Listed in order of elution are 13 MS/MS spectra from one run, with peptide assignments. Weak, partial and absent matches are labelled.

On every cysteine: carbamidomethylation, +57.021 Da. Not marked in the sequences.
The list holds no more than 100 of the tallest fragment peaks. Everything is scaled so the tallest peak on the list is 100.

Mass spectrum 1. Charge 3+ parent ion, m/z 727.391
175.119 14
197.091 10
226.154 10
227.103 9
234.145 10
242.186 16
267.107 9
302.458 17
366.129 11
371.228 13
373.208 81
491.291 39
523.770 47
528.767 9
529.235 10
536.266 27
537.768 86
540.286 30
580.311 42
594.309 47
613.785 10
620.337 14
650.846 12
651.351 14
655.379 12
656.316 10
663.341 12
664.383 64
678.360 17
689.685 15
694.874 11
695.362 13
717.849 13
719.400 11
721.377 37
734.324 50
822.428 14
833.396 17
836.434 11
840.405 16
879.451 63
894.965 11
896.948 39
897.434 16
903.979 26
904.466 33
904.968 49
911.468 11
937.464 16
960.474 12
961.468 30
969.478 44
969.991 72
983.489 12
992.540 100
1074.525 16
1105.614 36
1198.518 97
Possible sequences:
1. LKEHQTEAHILSQKYPEK with an M+1 precursor [99%]
Formula: C97H155N27O30
Ions assigned:
- y3, 373.208
- y4, 536.266
- y7, 879.451
- y8, 992.540
- y9, 1105.614
- y14^2, 836.434
- y15^2, 904.968
- y16^2, 969.478
- b2, 242.186
- b3, 371.228
- b8, 937.464
- b9, 1074.525
- b9^2, 537.768
- b10^2, 594.309
- b11^2, 650.846
- b14^2, 822.428
- b15^2, 903.979
- y16-18^2, 960.474
- b9-18^2, 528.767
- b15-18^2, 894.965
- p-17^3, 721.377
- int. PE, 227.103
- int. EH, 267.107
- b11^2+i, 651.351

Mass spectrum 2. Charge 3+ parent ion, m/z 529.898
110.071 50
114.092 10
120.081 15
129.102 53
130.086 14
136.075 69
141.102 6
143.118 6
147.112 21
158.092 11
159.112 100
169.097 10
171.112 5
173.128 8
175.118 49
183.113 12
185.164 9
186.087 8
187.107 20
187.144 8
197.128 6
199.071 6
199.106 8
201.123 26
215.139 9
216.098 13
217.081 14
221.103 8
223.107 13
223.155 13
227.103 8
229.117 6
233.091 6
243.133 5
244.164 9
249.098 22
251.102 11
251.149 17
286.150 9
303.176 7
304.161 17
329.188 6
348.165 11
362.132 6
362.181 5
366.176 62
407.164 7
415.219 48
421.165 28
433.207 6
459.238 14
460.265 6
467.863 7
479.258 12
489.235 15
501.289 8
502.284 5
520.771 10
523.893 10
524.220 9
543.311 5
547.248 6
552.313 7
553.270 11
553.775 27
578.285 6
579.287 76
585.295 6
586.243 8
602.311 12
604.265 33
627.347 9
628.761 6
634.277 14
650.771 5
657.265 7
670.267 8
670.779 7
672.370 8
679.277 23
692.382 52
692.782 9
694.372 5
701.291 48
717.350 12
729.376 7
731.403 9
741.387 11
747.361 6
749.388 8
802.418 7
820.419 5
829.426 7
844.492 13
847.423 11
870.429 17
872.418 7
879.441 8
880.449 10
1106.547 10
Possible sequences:
1. SVTETGVELSNEER and a calcium ion in place of two protons (+37.947 Da), position not fixed by the fragments [90%]
Ions assigned:
- y1, 175.118
- y2, 304.161
- y3, 433.207
- y4, 547.248
- y5, 634.277
- y6, 747.361
- y10^2, 586.243
- y11^2, 650.771
- y12^2, 701.291
- y12^3, 467.863
- b2, 187.107
- y1-17, 158.092
- y2-18, 286.150
- y12-17^2, 692.782
- b2-18, 169.097
- a2, 159.112
- p-18^3, 523.893
- p-17^3, 524.220

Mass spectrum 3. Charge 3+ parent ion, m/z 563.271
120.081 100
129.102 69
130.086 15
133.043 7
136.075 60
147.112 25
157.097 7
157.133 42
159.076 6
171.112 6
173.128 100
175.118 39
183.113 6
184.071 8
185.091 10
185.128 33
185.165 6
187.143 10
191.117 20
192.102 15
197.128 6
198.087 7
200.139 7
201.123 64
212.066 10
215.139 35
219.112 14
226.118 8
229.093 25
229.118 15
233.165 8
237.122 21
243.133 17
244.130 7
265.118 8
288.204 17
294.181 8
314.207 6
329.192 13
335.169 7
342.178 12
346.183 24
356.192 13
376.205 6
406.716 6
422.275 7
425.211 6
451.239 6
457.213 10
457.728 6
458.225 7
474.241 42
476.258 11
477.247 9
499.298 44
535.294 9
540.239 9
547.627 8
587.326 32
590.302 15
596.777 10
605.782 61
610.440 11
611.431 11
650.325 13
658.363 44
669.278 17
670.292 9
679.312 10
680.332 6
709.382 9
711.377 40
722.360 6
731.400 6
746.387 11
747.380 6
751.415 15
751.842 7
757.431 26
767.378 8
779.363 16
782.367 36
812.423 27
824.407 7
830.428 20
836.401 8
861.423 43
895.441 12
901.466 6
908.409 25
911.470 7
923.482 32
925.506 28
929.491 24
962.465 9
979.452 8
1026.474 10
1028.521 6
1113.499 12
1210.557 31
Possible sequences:
1. LASGFPSSDDTADKFK with an M+2 precursor [99%]
Formula: C74H112N18O27
Ions assigned:
- y1, 147.112
- y2, 294.181
- y3, 422.275
- y6, 709.382
- y7, 824.407
- y9, 1026.474
- y10, 1113.499
- y11, 1210.557
- y11^2, 605.782
- y12^2, 679.312
- b2, 185.128
- b5, 476.258
- y1-18, 129.102
- y1-17, 130.086
- y11-18^2, 596.777
- a2, 157.133
- Imm-F, 120.081

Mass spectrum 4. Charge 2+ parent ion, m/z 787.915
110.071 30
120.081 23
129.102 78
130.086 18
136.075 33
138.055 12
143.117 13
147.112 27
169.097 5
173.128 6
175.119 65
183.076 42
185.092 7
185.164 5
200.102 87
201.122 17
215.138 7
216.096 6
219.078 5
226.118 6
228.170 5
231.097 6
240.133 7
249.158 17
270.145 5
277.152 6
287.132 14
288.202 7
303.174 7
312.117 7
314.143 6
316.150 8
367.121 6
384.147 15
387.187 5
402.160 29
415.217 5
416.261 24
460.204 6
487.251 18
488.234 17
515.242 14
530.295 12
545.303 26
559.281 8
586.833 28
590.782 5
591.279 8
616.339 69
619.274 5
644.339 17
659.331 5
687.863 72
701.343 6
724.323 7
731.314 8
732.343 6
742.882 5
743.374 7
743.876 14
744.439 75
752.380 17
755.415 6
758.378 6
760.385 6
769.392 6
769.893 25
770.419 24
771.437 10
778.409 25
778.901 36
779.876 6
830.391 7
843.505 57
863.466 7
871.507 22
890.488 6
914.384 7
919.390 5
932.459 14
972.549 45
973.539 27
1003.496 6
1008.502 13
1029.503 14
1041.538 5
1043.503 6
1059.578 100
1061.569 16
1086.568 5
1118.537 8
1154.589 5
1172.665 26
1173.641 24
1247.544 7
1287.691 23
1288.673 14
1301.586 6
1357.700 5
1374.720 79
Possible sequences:
1. AQSDLSEVKAELQR with an M+1 precursor [99%]
Formula: C65H112N20O25
Ions assigned:
- y1, 175.119
- y2, 303.174
- y3, 416.261
- y4, 545.303
- y5, 616.339
- y6, 744.439
- y7, 843.505
- y8, 972.549
- y9, 1059.578
- y9^2, 530.295
- y10, 1172.665
- y10^2, 586.833
- y11, 1287.691
- y11^2, 644.339
- y12, 1374.720
- y12^2, 687.863
- b2, 200.102
- b3, 287.132
- b4, 402.160
- b5, 515.242
- b7, 731.314
- b8, 830.391
- b10, 1029.503
- y12-17, 1357.700
- y13-18^2, 742.882
- y13-17^2, 743.374
- b2-17, 183.076
- b4-18, 384.147
- a5, 487.251
- p-18^2, 778.409
- p-17^2, 778.901
- int. LS-28, 173.128
- int. LS, 201.122
- int. QS, 216.096
- int. VK, 228.170
- int. SDL, 316.150
- y13-17^2+i, 743.876

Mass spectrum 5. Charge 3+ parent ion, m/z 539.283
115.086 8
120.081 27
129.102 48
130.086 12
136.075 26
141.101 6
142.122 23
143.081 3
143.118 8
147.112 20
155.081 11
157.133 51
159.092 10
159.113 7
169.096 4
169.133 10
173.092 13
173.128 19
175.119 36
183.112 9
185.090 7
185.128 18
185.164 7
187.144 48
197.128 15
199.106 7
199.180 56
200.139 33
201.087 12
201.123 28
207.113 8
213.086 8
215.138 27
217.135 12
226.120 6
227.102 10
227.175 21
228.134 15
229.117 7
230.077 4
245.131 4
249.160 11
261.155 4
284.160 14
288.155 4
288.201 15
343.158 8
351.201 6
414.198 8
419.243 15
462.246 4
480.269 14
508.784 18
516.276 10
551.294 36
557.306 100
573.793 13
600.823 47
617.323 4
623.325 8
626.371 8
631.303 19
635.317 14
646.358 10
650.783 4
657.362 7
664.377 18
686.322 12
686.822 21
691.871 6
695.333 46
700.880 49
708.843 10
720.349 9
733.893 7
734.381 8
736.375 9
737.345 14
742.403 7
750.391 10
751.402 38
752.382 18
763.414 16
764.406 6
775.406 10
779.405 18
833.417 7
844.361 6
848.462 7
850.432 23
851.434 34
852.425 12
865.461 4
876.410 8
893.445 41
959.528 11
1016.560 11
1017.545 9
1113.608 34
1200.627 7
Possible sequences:
1. LLQDDLESERELR [80%]
Ions assigned:
- y1, 175.119
- y2, 288.201
- y8^2, 516.276
- y9^2, 573.793
- y10^2, 631.303
- y11^2, 695.333
- b2, 227.175
- y11-18^2, 686.322
- y11-17^2, 686.822
- a2, 199.180

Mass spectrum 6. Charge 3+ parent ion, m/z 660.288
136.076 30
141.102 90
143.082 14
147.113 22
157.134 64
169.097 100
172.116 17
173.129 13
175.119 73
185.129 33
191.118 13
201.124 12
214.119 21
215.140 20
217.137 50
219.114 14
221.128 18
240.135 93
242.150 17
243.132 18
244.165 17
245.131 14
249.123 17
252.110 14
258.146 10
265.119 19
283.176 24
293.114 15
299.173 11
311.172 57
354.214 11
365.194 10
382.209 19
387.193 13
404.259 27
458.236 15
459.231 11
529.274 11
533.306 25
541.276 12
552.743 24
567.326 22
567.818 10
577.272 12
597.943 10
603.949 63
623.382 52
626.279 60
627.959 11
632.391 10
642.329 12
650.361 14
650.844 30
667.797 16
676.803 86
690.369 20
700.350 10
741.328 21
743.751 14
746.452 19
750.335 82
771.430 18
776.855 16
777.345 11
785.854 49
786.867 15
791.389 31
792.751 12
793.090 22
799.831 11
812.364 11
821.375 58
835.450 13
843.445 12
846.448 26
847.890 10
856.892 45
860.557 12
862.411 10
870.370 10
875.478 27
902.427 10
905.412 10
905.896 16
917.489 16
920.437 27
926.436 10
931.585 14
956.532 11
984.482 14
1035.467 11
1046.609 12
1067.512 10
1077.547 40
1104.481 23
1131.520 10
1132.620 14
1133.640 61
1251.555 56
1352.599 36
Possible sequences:
1. APAAAFTFS[Phospho]DEEEETKR [99%]
Formula: C82H124N21O34P
Ions assigned:
- y1, 175.119
- y3, 404.259
- y4, 533.306
- y6, 791.389
- y7, 920.437
- y8, 1035.467
- y14^2, 870.370
- b2, 169.097
- b3, 240.135
- b4, 311.172
- b5, 382.209
- b6, 529.274
- y6-18^2, 387.193
- y7-18, 902.427
- y9-98, 1104.481
- y9-98^2, 552.743
- y10-98, 1251.555
- y10-98^2, 626.279
- y11-98, 1352.599
- y11-98^2, 676.803
- y12-98^2, 750.335
- y13-98^2, 785.854
- y14-98^2, 821.375
- y15-98^2, 856.892
- y16-98^2, 905.412
- a2, 141.102
- a4, 283.176
- a5, 354.214
- int. AA, 143.082
- int. AF-28, 191.118
- int. AAA, 214.119
- int. AF, 219.114
- int. FT-28, 221.128
- int. FT, 249.123

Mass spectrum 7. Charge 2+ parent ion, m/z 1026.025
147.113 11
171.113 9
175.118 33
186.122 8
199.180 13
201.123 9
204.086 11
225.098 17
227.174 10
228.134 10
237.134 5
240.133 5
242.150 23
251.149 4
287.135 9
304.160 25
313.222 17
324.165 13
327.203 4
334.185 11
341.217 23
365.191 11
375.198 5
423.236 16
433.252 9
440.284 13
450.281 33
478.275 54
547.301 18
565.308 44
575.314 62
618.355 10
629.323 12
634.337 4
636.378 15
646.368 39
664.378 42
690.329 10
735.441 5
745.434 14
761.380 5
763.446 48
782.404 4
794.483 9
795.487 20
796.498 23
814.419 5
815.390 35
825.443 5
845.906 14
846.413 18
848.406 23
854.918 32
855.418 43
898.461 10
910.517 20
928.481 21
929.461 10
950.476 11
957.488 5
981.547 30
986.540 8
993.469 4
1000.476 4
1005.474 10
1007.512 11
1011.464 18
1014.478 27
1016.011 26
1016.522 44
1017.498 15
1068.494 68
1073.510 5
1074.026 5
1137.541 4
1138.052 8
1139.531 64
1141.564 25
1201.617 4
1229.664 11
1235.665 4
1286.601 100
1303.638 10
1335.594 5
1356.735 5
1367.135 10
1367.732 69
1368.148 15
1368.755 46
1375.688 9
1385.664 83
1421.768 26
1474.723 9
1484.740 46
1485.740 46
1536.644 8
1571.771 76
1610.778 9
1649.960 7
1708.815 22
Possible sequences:
1. IGAVHSVVFAGYSADSLAER with an M+2 precursor [99%]
Formula: C91H141N25O29
Ions assigned:
- y1, 175.118
- y2, 304.160
- y3, 375.198
- y5, 575.314
- y7, 761.380
- y8, 848.406
- y9, 1011.464
- y10, 1068.494
- y11, 1139.531
- y12, 1286.601
- y13, 1385.664
- y14, 1484.740
- y15, 1571.771
- y16, 1708.815
- y16^2, 854.918
- b2, 171.113
- b3, 242.150
- b4, 341.217
- b5, 478.275
- b6, 565.308
- b7, 664.378
- b8, 763.446
- b9, 910.517
- b10, 981.547
- b12, 1201.617
- b15, 1474.723
- y2-17, 287.135
- y9-18, 993.469
- y16-18^2, 845.906
- y16-17^2, 846.413
- b6-18, 547.301
- b7-18, 646.368
- b8-18, 745.434
- a4, 313.222
- a5, 450.281
- a7, 636.378
- p-18^2, 1016.011
- p-17^2, 1016.522
- int. SL, 201.123
- int. HS, 225.098
- int. GAV, 228.134
- int. VH, 237.134
- int. VHS, 324.165
- int. GAVH, 365.191
- int. VHSV, 423.236
- y16^2+i, 855.418
- y14+i, 1485.740

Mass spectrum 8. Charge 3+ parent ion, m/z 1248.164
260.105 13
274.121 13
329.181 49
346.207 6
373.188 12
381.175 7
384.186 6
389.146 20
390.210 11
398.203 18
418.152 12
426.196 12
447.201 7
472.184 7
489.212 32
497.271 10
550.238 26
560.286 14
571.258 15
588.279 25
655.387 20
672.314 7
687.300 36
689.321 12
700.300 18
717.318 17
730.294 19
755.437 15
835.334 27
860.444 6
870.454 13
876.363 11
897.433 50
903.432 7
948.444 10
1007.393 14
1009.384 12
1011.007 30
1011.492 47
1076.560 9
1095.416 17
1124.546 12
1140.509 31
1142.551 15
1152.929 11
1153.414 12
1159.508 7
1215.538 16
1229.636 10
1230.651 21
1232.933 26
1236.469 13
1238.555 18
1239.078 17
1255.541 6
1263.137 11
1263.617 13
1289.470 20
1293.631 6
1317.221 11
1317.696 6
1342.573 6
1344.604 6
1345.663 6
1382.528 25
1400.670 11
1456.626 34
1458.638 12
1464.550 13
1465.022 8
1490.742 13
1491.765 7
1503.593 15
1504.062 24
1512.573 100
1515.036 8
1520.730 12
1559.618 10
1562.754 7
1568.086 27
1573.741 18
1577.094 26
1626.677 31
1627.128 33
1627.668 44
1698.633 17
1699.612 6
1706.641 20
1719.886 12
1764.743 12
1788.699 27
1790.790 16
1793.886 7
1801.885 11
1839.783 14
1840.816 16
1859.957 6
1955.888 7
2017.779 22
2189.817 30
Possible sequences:
1. TNICVEPYWLCDGDNDCGDNSDENPLHCSQR with an M+2 precursor [99%]
Formula: C150H222N46O59S4
Ions assigned:
- y3, 390.210
- y4, 550.238
- y5, 687.300
- y7, 897.433
- y8, 1011.492
- y9, 1140.509
- y10, 1255.541
- y11, 1342.573
- y12, 1456.626
- y15, 1788.699
- y17, 2017.779
- y17^2, 1009.384
- y19, 2189.817
- y19^2, 1095.416
- y20^2, 1152.929
- y21^2, 1232.933
- y22^2, 1289.470
- y23^2, 1382.528
- y25^2, 1512.573
- y26^2, 1577.094
- y28^2, 1706.641
- b3, 329.181
- b4, 489.212
- b5, 588.279
- b6, 717.318
- y3-17, 373.188
- y25-18^2, 1503.593
- y25-17^2, 1504.062
- y26-18^2, 1568.086
- b4-17, 472.184
- b5-17, 571.258
- b6-17, 700.300
- a5, 560.286
- int. CV, 260.105
- int. IC, 274.121
- int. CVE, 389.146
- int. PYW, 447.201

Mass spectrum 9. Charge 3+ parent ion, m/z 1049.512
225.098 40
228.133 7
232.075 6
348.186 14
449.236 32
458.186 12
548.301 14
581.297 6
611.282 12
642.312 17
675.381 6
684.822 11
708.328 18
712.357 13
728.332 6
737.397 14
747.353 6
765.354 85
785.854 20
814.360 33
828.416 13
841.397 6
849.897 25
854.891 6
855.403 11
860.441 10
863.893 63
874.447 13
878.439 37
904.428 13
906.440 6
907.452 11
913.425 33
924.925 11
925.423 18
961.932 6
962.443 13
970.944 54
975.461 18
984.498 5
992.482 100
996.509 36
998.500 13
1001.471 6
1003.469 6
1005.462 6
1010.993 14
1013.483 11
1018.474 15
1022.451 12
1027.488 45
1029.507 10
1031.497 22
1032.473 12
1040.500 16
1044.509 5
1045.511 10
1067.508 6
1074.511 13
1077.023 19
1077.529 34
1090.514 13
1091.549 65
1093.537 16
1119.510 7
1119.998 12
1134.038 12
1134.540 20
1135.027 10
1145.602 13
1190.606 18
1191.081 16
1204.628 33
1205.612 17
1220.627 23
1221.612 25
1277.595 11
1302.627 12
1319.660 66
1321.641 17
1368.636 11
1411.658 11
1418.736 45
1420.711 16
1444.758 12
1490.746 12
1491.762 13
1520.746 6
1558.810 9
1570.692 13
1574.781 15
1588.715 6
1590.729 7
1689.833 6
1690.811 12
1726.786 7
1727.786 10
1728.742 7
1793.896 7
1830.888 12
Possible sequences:
1. SHKDLGVHSEMFSDGVVDLVNLGCVTNSK with an M+2 precursor [99%]
Formula: C133H214N38O46S2
Ions assigned:
- y3, 348.186
- y4, 449.236
- y5, 548.301
- y6, 708.328
- y7, 765.354
- y8, 878.439
- y9, 992.482
- y10, 1091.549
- y11, 1204.628
- y12, 1319.660
- y13, 1418.736
- y16, 1689.833
- b2, 225.098
- b5, 581.297
- b7, 737.397
- b8, 874.447
- b10, 1090.514
- b11^2, 611.282
- b12, 1368.636
- b12^2, 684.822
- b13^2, 728.332
- b14, 1570.692
- b14^2, 785.854
- b15^2, 814.360
- b16, 1726.786
- b16^2, 863.893
- b17^2, 913.425
- b18^2, 970.944
- b19^2, 1027.488
- b20^2, 1077.023
- b21^2, 1134.038
- y7-18, 747.353
- y8-18, 860.441
- y9-17, 975.461
- y10-17, 1074.511
- y12-17, 1302.627
- y28-17^2, 1520.746
- b16-18^2, 854.891
- b17-18^2, 904.428
- b18-18^2, 961.932
- b18-17^2, 962.443
- b19-18^2, 1018.474
- int. NL, 228.133
- b20^2+i, 1077.529
- b21^2+i, 1134.540
- b16+i, 1727.786

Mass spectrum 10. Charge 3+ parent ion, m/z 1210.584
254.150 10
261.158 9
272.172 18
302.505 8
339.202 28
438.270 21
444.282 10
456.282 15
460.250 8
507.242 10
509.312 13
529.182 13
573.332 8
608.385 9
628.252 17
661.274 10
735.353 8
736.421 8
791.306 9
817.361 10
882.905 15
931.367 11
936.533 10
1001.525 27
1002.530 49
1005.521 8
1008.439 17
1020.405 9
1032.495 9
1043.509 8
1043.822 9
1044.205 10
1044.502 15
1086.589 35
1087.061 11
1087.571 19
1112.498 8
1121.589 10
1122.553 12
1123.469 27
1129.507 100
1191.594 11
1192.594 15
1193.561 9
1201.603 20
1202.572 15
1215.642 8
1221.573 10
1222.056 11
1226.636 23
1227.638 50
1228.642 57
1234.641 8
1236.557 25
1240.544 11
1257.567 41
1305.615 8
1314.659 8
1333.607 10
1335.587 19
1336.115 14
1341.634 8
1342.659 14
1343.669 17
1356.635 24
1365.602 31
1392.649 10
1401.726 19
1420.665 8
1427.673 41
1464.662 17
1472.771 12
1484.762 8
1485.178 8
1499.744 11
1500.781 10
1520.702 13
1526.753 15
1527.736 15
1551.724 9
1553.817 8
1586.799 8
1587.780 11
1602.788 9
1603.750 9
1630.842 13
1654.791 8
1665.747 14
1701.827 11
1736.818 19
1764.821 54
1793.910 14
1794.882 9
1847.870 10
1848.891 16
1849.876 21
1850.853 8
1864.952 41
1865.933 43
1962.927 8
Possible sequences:
1. DVDRYDMIDIEVSNVPLQVAVQPTNGVCYYR with an M+1 precursor [95%]
Formula: C158H246N42O52S2
Ions assigned:
- y4, 661.274
- y6, 817.361
- y9, 1129.507
- y10, 1257.567
- y11, 1356.635
- y12, 1427.673
- y13, 1526.753
- y14, 1654.791
- y16, 1864.952
- b8, 1008.439
- b9, 1123.469
- b10, 1236.557
- b11, 1365.602
- b12, 1464.662
- b13, 1551.724
- b14, 1665.747
- b15, 1764.821
- b15^2, 882.905
- b27^2, 1484.762
- y9-17, 1112.498
- y10-17, 1240.544
- b18-17^2, 1043.509
- a15, 1736.818
- int. PLQ, 339.202
- int. VPLQ, 438.270
- int. PLQVA, 509.312

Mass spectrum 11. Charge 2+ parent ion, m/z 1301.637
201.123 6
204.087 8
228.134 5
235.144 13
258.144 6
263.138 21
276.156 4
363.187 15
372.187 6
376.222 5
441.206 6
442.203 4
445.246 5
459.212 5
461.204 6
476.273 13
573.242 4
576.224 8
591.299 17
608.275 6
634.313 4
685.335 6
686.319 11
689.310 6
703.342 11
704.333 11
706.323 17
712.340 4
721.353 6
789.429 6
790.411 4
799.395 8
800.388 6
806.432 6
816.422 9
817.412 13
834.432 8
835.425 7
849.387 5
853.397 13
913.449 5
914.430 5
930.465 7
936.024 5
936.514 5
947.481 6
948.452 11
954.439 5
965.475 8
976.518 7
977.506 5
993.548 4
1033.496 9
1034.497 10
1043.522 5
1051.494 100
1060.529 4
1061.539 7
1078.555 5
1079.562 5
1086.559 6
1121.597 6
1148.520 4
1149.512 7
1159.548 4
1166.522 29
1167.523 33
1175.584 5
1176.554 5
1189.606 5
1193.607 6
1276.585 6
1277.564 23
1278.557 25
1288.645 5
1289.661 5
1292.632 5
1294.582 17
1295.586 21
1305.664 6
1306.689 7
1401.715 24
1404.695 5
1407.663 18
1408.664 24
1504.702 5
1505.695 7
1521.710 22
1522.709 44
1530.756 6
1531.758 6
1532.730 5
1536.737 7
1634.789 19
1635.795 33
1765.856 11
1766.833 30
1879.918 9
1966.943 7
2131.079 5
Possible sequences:
1. VYLSGNSLMLNIQDPTFDDLSEK with an M+3 precursor [85%]
2. VYLSGNSLMLN[Deamidated]IQDPTFDDLSEK with an M+2 precursor [15%]
The extra dalton could be deamidation or an isotope peak.
Formula: C114H179N27O40S
Ions assigned for the leading candidate:
- y2, 276.156
- y3, 363.187
- y4, 476.273
- y5, 591.299
- y6, 706.323
- y7, 853.397
- y8, 954.439
- y9, 1051.494
- y10, 1166.522
- y11, 1294.582
- y12, 1407.663
- y12^2, 704.333
- y13, 1521.710
- y14, 1634.789
- y15, 1765.856
- b2, 263.138
- b3, 376.222
- b6, 634.313
- b7, 721.353
- b8, 834.432
- b9, 965.475
- b10, 1078.555
- y2-18, 258.144
- y9-18, 1033.496
- y10-18, 1148.520
- y11-18, 1276.585
- y11-17, 1277.564
- b4-18, 445.246
- b7-18, 703.342
- b8-18, 816.422
- b8-17, 817.412
- b9-17, 948.452
- b10-17, 1061.539
- b11-17, 1175.584
- b12-17, 1288.645
- b14-18, 1530.756
- b14-17, 1531.758
- a2, 235.144
- int. LS, 201.123
- int. LN, 228.134
- int. LSGN, 372.187
- int. DPTF, 461.204
- int. PTFDDL, 689.310
- y9-18+i, 1034.497
- b10+i, 1079.562
- y10+i, 1167.523
- y11-17+i, 1278.557
- y11+i, 1295.586
- y12+i, 1408.664
- y13+i, 1522.709
- y14+i, 1635.795

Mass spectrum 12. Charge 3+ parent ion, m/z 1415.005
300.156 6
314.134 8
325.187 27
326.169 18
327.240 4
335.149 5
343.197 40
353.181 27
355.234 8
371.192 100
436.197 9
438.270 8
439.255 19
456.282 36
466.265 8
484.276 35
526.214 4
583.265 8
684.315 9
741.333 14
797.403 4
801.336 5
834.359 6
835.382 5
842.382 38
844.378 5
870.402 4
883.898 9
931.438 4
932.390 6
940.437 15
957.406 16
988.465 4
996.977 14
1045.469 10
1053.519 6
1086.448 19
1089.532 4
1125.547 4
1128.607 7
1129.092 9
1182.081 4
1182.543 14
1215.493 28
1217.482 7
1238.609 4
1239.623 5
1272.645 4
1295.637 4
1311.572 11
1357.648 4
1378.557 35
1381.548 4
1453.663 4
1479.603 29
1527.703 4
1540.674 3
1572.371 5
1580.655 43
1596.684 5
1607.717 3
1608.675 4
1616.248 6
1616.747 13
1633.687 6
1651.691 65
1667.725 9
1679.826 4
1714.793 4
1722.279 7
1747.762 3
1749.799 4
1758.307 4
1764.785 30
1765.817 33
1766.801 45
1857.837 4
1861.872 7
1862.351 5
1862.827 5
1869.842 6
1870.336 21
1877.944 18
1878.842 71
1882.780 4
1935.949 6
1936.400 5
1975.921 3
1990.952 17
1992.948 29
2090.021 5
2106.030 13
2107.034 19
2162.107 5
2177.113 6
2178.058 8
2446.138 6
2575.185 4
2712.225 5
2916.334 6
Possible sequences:
1. EGALIPESPDFQMIHEGNNAVLLIATTYEEDTGTFTCR with an M+3 precursor [98%]
Formula: C184H283N47O64S2
Ions assigned:
- y2, 335.149
- y3, 436.197
- y4, 583.265
- y5, 684.315
- y6, 741.333
- y7, 842.382
- y8, 957.406
- y9, 1086.448
- y10, 1215.493
- y11, 1378.557
- y12, 1479.603
- y13, 1580.655
- y14, 1651.691
- y15, 1764.785
- y17, 1990.952
- y18, 2090.021
- y22, 2446.138
- y23, 2575.185
- y24, 2712.225
- y28^2, 1616.248
- y30^2, 1722.279
- y31^2, 1765.817
- y33^2, 1878.842
- b4, 371.192
- b5, 484.276
- b8, 797.403
- b22^2, 1182.081
- b23^2, 1238.609
- y14-18, 1633.687
- y15-17, 1747.762
- y33-18^2, 1869.842
- y33-17^2, 1870.336
- b4-18, 353.181
- b5-18, 466.265
- a4, 343.197
- a5, 456.282
- int. PES, 314.134
- int. GALI, 355.234
- int. PESPD, 526.214
- y28^2+i, 1616.747

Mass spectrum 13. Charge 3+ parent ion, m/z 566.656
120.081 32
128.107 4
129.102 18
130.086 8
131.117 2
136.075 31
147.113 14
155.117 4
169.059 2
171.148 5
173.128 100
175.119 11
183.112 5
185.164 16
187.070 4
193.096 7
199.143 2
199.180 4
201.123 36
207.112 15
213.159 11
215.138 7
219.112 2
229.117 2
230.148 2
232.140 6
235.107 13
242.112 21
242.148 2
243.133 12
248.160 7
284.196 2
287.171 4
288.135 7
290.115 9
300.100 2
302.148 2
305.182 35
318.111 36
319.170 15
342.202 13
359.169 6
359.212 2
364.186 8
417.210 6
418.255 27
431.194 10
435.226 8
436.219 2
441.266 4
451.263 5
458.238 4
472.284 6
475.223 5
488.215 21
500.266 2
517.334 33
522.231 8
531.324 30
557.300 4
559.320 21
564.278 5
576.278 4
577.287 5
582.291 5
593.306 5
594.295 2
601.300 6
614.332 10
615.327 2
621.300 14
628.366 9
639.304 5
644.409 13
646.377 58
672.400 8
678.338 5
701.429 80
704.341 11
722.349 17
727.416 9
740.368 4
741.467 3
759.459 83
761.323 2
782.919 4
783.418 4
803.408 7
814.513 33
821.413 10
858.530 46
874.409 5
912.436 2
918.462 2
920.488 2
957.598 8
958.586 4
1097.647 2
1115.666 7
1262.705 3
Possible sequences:
1. TVYAFGTVVLEVLGTK with an M+1 precursor [99%]
Formula: C80H129N17O23
Ions assigned:
- y1, 147.113
- y2, 248.160
- y3, 305.182
- y5, 517.334
- y6, 646.377
- y7, 759.459
- y8, 858.530
- y9, 957.598
- y11, 1115.666
- b2, 201.123
- b3, 364.186
- b4, 435.226
- b5, 582.291
- b7, 740.368
- y1-18, 129.102
- y1-17, 130.086
- y2-18, 230.148
- y3-18, 287.171
- y6-18, 628.366
- y11-18, 1097.647
- b2-18, 183.112
- b4-18, 417.210
- b5-18, 564.278
- b6-18, 621.300
- b7-18, 722.349
- b8-18, 821.413
- b9-18, 920.488
- a2, 173.128
- int. VV-28, 171.148
- int. VL-28, 185.164
- int. VV, 199.143
- int. YA-28, 207.112
- int. VL, 213.159
- int. LE-28, 215.138
- int. AF, 219.112
- int. EV, 229.117
- int. YA, 235.107
- int. LE, 243.133
- int. VLE, 342.202
- Imm-F, 120.081
- Imm-Y, 136.075

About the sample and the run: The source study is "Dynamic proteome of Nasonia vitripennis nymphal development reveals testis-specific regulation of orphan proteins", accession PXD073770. The sample under study is from Nasonia vitripennis. Proteomic profiling of heads, legs and testes of Nasonia vitripennis males across four successive pupal stages (white, red-eyed white, bicolor, black nymph), with a focus on testis differentiation. Each tissue and stage was sampled as three independent pools of 64 wasps. Digestion was done with trypsin. Run on Q Exactive HF.